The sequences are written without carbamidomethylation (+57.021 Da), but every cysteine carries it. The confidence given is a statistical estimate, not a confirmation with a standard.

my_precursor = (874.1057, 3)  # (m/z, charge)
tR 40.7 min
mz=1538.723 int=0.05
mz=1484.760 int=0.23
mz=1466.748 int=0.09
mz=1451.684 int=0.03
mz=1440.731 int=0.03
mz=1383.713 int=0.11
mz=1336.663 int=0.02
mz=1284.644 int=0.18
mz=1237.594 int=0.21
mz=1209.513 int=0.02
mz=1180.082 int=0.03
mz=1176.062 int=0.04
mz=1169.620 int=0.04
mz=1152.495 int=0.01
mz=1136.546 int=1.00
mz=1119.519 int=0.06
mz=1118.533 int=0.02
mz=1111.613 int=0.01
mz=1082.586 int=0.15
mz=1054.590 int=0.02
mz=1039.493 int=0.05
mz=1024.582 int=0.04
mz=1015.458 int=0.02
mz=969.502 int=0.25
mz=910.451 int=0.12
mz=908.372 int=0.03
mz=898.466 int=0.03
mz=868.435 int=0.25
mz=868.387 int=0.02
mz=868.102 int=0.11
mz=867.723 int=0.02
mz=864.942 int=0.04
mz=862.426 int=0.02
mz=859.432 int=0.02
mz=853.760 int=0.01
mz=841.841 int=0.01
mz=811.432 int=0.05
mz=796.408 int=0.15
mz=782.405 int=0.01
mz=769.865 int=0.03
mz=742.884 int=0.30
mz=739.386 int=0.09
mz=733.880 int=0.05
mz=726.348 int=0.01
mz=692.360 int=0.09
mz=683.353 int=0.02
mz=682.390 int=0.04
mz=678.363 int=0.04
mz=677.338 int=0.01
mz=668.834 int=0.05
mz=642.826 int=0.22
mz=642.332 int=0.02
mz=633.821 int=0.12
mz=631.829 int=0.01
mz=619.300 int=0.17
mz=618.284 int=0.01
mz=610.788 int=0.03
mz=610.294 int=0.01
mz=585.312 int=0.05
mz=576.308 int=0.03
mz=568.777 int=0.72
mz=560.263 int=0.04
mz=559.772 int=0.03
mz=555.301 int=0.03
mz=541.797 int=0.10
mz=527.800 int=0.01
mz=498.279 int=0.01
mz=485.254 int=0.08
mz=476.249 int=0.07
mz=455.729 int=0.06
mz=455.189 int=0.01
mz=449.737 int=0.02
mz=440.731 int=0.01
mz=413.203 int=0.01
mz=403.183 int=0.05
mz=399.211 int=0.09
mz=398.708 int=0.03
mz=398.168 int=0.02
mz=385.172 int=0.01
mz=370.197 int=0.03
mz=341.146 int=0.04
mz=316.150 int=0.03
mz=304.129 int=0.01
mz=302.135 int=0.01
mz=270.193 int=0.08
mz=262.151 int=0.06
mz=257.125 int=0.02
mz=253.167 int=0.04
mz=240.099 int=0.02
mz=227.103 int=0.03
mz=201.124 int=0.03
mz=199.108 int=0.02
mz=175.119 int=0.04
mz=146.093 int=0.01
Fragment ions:
- y1 +R, 175.12
- y2 +S, 262.15
- y3 +H, 399.21
- y4 +V, 498.28
- y5 +G, 555.30
- y6 +S, 642.33
- y7 +P, 739.39
- y7²⁺, 370.20
- y8 +G, 796.41
- y8²⁺, 398.71
- y9 +N, 910.45
- y9²⁺, 455.73
- y10 +E, 1039.49
- y11 +P, 1136.55
- y11²⁺, 568.78
- y12 +T, 1237.59
- y12²⁺, 619.30
- y13 +V, 1336.66
- y13²⁺, 668.83
- y14 +D, 1451.68
- y14²⁺, 726.35
- y15 +S, 1538.72
- y15²⁺, 769.87
- y23²⁺, 1176.06
- b2 +LR, 270.19
- b6, 682.39
- b7 +E, 811.43
- b8 +S, 898.47
- b8²⁺, 449.74
- b9 +A, 969.50
- b9²⁺, 485.25
- b10 +I, 1082.59
- b10²⁺, 541.80
- b11 +S, 1169.62
- b11²⁺, 585.31
- b12 +D, 1284.64
- b12²⁺, 642.83
- b13 +V, 1383.71
- b13²⁺, 692.36
- b14 +T, 1484.76
- b14²⁺, 742.88
- b23²⁺, 1180.08
- y11-H2O, 1118.53
- y11-NH3, 1119.52
- y11-H2O²⁺, 559.77
- y11-NH3²⁺, 560.26
- y12-H2O²⁺, 610.29
- y12-NH3²⁺, 610.79
- b2-NH3, 253.17
- b8-H2O²⁺, 440.73
- b9-H2O²⁺, 476.25
- b11-H2O²⁺, 576.31
- b12-H2O²⁺, 633.82
- b13-H2O²⁺, 683.35
- b14-H2O, 1466.75
- b14-H2O²⁺, 733.88
- b15-H2O²⁺, 782.41
- a10, 1054.59
- precursor-H2O³⁺, 868.10
- precursor-NH3³⁺, 868.44
- TP internal, 199.11
- SI internal, 201.12
- PE internal, 227.10
- SDV internal, 302.14
- SID internal, 316.15
- PEN internal, 341.15
- PENG internal, 398.17
- SDVT internal, 403.18
- PSID internal, 413.20
Candidates:
#1 LRPSIDESAISDVTPENGPSGVHSR - confident
PTMs: none | Elemental formula: C109H178N34O41 | Bonds covered: 20 of 24 | Protein: Zinc finger and BTB domain-containing protein 5 (ZBTB5, O15062) | Position in protein: 205-229 | Taxon: Homo sapiens | Observed mass: 2619.295 Da

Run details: Sample origin: Homo sapiens. Sample conditions: strain: U2OS; material: cells; method: Q Exactive HF; fraction: F3. Digestion of the proteins employed trypsin. Fragmentation | HCD.